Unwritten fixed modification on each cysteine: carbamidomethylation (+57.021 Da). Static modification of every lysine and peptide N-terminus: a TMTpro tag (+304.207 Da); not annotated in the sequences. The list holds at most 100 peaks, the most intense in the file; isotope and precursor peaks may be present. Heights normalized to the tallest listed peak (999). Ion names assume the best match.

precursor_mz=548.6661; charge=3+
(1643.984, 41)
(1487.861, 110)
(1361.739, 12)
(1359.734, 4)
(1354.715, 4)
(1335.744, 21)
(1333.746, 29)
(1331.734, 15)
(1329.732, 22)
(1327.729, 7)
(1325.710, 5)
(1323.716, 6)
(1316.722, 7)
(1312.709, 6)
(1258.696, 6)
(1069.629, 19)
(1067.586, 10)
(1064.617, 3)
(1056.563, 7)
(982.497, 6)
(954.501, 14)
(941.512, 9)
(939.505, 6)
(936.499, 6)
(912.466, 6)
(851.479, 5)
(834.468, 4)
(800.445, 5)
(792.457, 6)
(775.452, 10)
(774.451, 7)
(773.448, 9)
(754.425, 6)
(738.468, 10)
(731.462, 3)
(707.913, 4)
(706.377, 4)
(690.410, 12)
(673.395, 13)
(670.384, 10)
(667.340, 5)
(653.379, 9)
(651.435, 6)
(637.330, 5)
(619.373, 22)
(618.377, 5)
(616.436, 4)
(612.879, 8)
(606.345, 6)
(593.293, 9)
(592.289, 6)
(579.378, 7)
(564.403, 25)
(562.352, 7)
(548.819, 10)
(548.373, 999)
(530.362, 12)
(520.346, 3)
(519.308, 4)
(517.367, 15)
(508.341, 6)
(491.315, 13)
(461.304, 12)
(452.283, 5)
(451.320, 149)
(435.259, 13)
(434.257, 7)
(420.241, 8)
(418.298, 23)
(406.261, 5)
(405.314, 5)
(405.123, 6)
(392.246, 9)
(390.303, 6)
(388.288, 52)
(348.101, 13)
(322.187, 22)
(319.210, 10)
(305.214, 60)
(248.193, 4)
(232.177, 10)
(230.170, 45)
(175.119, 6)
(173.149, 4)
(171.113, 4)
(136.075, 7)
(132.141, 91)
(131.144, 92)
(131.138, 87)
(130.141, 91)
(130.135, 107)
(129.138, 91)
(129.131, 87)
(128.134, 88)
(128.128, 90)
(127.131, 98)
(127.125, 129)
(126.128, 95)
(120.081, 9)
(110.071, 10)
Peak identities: 451.320 = y1 +K | 800.445 = y4 +PE(+21.98)T | 612.879 = y8^2+ | 420.241 = b1 +D | 519.308 = b2 +V | 618.377 = b3 +V | 731.462 = b4 +I | 392.246 = a1 | 491.315 = a2 | 1643.984 = precursor | 305.214 = intact tag | 126.128 = tag reporter | 127.125 = tag reporter | 127.131 = tag reporter | 128.128 = tag reporter | 128.134 = tag reporter | 129.131 = tag reporter | 129.138 = tag reporter | 130.135 = tag reporter | 130.141 = tag reporter | 131.138 = tag reporter | 131.144 = tag reporter | 132.141 = tag reporter
Candidate peptides:
* DVVILPETK and a sodium ion in place of a proton (+21.982 Da), position not fixed by the fragments: 0.65
* LEEVAFSIK: 0.10
More than one sequence is compatible with the scan.
Neutral mass: 1642.976 Da

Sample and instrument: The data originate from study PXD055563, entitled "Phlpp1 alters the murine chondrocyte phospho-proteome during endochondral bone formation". Organism(s): Mus musculus. Experimental condition: material: chondrocytes; extract: total protein (unenriched); fraction: 04. The proteins had been digested by trypsin. Data acquired on Orbitrap Fusion Lumos.